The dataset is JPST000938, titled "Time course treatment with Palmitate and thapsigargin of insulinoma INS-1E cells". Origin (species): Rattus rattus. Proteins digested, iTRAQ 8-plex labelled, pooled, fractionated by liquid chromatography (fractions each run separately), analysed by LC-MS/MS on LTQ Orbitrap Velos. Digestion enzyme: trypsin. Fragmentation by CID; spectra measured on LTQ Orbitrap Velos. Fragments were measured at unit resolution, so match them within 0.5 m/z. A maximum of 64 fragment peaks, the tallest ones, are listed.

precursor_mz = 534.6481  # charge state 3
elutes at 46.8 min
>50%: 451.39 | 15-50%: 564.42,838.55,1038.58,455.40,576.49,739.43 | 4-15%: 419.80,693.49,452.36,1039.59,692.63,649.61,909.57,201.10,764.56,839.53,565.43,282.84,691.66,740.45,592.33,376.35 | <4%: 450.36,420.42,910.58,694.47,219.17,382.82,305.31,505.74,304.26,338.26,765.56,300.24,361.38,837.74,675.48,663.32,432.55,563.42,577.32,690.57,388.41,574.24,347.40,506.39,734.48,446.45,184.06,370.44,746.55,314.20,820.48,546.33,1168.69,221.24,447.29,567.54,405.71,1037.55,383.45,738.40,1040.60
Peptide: [iTRAQ8plex]-AN[Deamidated]TFVAELK[iTRAQ8plex]
Reliability: 95%
Elemental formula: C59[13C]14H120N16[15N]2O21
Theoretical neutral mass: 1600.9286 Da
Error: -3.8 ppm
Cleavages seen: 7 of 8
Neutral mass: 1600.922 Da
Residues whose order the peaks leave open: N2-T3
Fragment assignments:
282.84  y2^2
361.38  b4-H2O^2
376.35  b1
382.82  y4^2
419.80  b5^2
451.39  y1
452.36  y1 iso1
455.40  b6^2
505.74  y6^2
564.42  y2
565.43  y2 iso1
576.49  b8^2
592.33  b3
675.48  y3-H2O
693.49  y3
694.47  y3 iso1
739.43  b4
740.45  b4 iso1
764.56  y4
765.56  y4 iso1
838.55  b5
839.53  b5 iso1
909.57  b6
910.58  b6 iso1
1038.58  b7
1039.59  b7 iso1